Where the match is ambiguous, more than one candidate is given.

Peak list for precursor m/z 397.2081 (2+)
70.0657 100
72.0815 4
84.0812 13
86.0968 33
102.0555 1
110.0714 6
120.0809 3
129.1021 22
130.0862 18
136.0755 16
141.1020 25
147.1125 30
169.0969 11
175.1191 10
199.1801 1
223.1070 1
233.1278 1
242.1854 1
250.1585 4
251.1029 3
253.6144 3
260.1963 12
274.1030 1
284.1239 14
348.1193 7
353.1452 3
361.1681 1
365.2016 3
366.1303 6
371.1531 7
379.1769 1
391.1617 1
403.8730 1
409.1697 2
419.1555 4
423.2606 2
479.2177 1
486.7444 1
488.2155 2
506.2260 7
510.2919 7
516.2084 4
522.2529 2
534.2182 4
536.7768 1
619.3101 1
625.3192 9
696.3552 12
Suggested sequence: PADSYLK 99%
PTMs: none | Calculated mass: 792.4018 Da | Intensity explained: 87% | Bond coverage: 6 of 6 | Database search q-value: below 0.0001 | Protein: Fructose-bisphosphate aldolase (100118253, A0A7M7Q3V4) | Position in protein: 2-8 | Neutral mass: 792.402 Da | Residues whose order the peaks leave open: none
Assigned peaks:
immonium P	70.07
immonium K-NH3	84.08
immonium L/I	86.10
y1-H2O	129.10
y1-NH3	130.09
immonium Y	136.08
a2	141.10
y1	147.11
b2	169.10
internal SY-CO	223.11
y2-H2O	242.19
internal SY	251.10
y2	260.20
internal ADS	274.10
b3	284.12
internal DSY-H2O	348.12
b4-H2O	353.15
internal DSY	366.13
b4	371.15
y3	423.26
a5	506.23
y4	510.29
b5-H2O	516.21
b5	534.22
y5	625.32
y6	696.36

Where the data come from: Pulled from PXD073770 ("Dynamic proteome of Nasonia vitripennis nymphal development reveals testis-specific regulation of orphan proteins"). Organism: Nasonia vitripennis. Proteins were subjected to digestion with trypsin. What were the spectra measured on? Q Exactive HF.